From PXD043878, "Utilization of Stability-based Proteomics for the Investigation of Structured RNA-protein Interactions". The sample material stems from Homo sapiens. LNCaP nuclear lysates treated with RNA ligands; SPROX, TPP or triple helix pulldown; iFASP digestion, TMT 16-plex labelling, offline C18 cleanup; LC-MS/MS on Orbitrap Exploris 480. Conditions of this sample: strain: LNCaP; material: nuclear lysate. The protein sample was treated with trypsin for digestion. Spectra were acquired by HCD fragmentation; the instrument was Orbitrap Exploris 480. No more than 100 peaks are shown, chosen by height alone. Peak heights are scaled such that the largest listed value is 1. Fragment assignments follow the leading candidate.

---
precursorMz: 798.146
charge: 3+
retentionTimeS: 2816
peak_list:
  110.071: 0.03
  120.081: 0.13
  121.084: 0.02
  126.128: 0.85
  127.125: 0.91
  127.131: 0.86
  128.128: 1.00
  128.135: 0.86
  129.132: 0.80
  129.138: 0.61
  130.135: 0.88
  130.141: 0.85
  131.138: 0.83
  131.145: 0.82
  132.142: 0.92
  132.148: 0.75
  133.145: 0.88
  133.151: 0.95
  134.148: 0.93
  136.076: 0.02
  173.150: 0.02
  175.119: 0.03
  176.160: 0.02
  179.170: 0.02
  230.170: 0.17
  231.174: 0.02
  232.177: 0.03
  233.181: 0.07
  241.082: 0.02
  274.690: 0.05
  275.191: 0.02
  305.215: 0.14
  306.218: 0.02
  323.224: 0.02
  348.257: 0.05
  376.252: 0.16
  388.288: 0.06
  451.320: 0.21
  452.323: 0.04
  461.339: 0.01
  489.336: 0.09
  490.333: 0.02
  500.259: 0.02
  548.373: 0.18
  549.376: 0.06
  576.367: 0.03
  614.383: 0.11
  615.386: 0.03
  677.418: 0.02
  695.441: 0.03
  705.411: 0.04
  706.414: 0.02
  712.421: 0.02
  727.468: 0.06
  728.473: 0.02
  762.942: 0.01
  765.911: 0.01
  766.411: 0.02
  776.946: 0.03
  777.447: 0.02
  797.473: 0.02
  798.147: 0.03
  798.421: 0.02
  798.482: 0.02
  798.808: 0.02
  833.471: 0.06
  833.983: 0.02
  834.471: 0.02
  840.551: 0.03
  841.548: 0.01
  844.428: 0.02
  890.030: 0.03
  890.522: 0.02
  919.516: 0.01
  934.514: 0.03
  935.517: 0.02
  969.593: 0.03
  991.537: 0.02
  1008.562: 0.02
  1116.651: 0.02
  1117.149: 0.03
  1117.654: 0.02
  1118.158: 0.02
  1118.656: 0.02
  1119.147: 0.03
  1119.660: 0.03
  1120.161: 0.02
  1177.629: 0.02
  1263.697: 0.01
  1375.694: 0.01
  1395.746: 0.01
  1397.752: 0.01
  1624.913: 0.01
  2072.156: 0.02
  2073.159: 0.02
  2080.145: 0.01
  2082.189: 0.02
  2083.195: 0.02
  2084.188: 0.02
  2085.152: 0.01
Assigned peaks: 451.320 y1 +K[TMTpro]; 614.383 y2 +Y; 727.468 y3 +L; 840.551 y4 +L; 969.593 y5 +E; 376.252 b1 +[TMTpro]-A; 489.336 b2 +I; 576.367 b3 +S; 705.411 b4 +E; 833.471 b5 +Q; 934.514 b6 +T; 991.537 b7 +G; 712.421 b8++ +K[TMTpro]; 776.946 b9++ +E; 890.030 b11++ +LL; 348.257 a1; 461.339 a2; 548.373 a3; 677.418 a4; 798.147 prec+++; 490.333 internal-GK[TMTpro]; 136.076 immonium Y; 305.215 tag ion; 126.128 tag reporter; 127.125 tag reporter; 127.131 tag reporter; 128.128 tag reporter; 128.135 tag reporter; 129.132 tag reporter; 129.138 tag reporter; 130.135 tag reporter; 130.141 tag reporter; 131.138 tag reporter; 131.145 tag reporter; 132.142 tag reporter; 132.148 tag reporter; 133.145 tag reporter; 133.151 tag reporter; 134.148 tag reporter; 306.218 tag ion 13C; 452.323 y1 13C; 549.376 a3 13C; 615.386 y2 13C; 706.414 b4 13C; 728.473 y3 13C; 777.447 b9++ 13C; 798.482 prec+++ 13C; 834.471 b5 13C; 841.548 y4 13C; 935.517 b6 13C
Likeliest peptide: [TMTpro]-AISEQTGK[TMTpro]ELLYK[TMTpro]
Confidence: near certain, 99%
Calculated mass: 2391.4195 Da
Matched intensity: 92%
Bonds covered: 12 of 12
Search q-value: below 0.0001
From protein: ATP-citrate synthase (ACLY, P53396)
Position in protein: 5-17
Observed mass: 2391.416 Da
Residues the ladder does not order: none